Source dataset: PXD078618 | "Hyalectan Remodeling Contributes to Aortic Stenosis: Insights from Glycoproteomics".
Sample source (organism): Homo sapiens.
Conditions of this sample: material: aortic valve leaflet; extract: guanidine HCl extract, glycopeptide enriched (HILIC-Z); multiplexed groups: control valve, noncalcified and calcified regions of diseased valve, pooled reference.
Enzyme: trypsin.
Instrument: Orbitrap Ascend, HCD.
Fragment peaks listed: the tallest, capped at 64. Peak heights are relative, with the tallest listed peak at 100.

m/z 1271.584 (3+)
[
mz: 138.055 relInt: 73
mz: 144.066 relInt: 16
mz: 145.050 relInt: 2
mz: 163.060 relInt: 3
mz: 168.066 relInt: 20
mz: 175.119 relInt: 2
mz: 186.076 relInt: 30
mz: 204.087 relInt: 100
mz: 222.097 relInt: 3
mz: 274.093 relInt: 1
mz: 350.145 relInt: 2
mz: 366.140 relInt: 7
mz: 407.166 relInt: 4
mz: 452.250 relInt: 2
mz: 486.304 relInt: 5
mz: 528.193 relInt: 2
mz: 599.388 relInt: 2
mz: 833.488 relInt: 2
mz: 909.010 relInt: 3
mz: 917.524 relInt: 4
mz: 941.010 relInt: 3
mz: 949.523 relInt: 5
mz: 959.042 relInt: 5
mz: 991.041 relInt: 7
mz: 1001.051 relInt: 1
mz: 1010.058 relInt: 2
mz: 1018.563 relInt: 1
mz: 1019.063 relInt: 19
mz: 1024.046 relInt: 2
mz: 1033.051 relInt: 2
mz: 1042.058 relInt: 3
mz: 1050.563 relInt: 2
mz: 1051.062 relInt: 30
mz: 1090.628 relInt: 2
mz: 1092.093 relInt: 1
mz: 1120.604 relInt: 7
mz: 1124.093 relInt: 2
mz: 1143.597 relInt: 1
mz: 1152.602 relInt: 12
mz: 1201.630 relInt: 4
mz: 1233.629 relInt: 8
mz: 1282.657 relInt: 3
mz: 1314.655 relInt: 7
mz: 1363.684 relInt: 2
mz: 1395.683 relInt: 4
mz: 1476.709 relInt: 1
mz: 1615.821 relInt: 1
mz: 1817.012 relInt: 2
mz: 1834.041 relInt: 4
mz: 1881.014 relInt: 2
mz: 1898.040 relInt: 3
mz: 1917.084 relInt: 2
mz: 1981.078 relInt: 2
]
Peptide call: (+304.21)-M(+15.99)IENGSLSFLPTLR, glycosylated (about 1915 Da of glycan, composition uncertain), 90%
Precursor neutral mass: 3811.730 Da
Explained peaks: ox HexNAc fragment = 138.055 | ox HexNAc fragment = 144.066 | ox HexNAc-2H2O = 168.066 | y(1) = 175.119 | ox HexNAc-H2O = 186.076 | ox HexNAc = 204.087 | ox HexHexNAc = 366.140 | b(1) = 452.250 | y(4) = 486.304 | ox Hex2HexNAc = 528.193 | y(5) = 599.388 | y(7) = 833.488 | Y0++ = 949.523 | Y1++ = 1051.062 | y(10) = 1090.628 | Y1+Fuc++ = 1124.093 | Y3++ = 1233.629 | Y4++ = 1314.655 | Y5++ = 1395.683 | Y0 = 1898.040